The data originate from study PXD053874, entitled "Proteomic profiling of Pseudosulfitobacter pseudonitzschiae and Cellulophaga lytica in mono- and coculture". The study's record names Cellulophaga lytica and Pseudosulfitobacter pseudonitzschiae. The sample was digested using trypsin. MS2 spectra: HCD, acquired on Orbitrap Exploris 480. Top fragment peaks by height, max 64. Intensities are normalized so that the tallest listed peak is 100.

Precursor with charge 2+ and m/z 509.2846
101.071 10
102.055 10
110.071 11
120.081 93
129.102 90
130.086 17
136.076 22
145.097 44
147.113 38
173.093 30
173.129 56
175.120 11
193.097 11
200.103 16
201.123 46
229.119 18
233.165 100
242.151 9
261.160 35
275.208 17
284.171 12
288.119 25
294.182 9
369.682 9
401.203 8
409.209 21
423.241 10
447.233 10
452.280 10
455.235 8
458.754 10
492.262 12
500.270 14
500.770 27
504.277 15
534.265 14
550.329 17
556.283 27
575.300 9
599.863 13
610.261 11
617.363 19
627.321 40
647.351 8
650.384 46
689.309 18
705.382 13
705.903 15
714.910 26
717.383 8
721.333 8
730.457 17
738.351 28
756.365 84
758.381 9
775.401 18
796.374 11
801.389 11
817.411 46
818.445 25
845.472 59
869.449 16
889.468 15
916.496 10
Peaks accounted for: y1-H2O (129.102) | y1-NH3 (130.086) | a2 (145.097) | y1 (147.113) | b2 (173.093) | y2 (275.208) | b3 (288.119) | b4 (401.203) | y7²⁺ (423.241) | y8²⁺ (458.754) | precursor-NH3²⁺ (500.770) | y4 (504.277) | y5 (617.363) | y7 (845.472)
Assignment: TADLINDKK (confidence 0.99)
Mods: none; Formula: C43H76N12O16; Calculated monoisotopic mass: 1016.5502 Da; Precursor error: +4.3 ppm; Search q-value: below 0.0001; Organism: Cellulophaga lytica; Measured neutral mass: 1016.555 Da; Residues whose order the peaks leave open: N6-D7
Probable second peptide in the scan: FLEATGNHK [z=2] - b2 (261.160) | y2 (284.171) | y4 (455.235) | y5 (556.283) | y6 (627.321) | y7 (756.365) | y8 (869.449)